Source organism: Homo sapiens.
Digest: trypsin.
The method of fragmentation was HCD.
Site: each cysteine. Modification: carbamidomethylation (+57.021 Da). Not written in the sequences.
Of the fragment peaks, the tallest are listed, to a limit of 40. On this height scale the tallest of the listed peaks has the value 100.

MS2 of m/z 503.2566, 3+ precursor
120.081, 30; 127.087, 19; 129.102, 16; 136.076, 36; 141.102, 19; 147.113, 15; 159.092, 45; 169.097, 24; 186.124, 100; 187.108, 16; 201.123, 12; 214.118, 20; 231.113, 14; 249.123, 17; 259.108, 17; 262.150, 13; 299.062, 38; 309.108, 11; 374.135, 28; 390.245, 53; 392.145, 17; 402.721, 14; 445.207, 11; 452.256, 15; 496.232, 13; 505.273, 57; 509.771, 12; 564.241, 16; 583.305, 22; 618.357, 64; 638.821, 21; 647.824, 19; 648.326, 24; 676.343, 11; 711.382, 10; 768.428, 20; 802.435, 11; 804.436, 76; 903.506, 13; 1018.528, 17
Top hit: NVEFDVWLDSRK
Posterior probability: 99%
Competing matches: none
Modifications: none
Error: +0.8 ppm
Matched intensity: 67%
Cleavages seen: 9 of 11
Source protein: UDP-N-acetylglucosamine transferase subunit ALG13 (ALG13, Q9NP73)
Residues: 467-478
Protein's organism: Homo sapiens
Observed mass: 1506.748 Da
Fragment ions: 120.08 F immonium; 129.10 y1-H2O; 147.11 y1; 159.09 W immonium; 186.12 a2; 214.12 b2; 374.14 int. EFD-H2O; 390.25 y3; 392.15 int. EFD; 402.72 y6(2+); 452.26 y7(2+); 505.27 y4; 509.77 y8(2+); 583.31 y9(2+); 618.36 y5; 638.82 y10-H2O(2+); 647.82 y10(2+); 648.33 y10(2+) iso1; 804.44 y6; 903.51 y7; 1018.53 y8